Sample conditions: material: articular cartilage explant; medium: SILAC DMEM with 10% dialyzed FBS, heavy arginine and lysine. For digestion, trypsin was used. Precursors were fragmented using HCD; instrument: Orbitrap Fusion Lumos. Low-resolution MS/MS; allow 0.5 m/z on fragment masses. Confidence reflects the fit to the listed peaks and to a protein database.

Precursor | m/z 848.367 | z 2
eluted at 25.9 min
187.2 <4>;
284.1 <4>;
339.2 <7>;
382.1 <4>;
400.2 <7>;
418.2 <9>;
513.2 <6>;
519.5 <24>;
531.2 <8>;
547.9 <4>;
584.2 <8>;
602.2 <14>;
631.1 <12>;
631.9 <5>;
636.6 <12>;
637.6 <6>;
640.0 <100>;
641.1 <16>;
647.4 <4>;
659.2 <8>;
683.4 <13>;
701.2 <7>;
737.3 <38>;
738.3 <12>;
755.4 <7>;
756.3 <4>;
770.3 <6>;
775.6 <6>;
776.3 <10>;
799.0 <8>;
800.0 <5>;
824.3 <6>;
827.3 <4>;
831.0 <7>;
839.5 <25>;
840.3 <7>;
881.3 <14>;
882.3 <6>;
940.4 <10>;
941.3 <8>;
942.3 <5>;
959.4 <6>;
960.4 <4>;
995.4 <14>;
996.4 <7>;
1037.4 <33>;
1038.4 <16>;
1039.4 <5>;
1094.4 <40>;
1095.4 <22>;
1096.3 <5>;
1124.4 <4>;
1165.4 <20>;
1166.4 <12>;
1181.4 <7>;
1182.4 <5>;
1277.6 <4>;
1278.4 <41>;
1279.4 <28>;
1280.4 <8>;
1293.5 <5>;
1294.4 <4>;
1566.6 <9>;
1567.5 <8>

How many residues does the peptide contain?
It contains 18 residues.

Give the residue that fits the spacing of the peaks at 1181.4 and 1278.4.
Difference 97.0, in line with proline (P) (residue mass 97.1).

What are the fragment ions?
339.2	y3
737.3	y7
824.3	y8
881.3	y9
995.4	y10
1124.4	y11
1181.4	y12
1278.4	y13
640.0	y13^2+
683.4	y14^2+
755.4	y16^2+
187.2	b2
418.2	b5
701.2	b8
959.4	b11
400.2	b5-H2O
839.5	parent-H2O^2+
738.3	y7 iso1
882.3	y9 iso1
960.4	b11 iso1
996.4	y10 iso1
1182.4	y12 iso1
1279.4	y13 iso1

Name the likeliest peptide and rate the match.
GESGSPGENGSP(ox)GPMGPR(+10) (confidence 98%)

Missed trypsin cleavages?
Zero missed sites.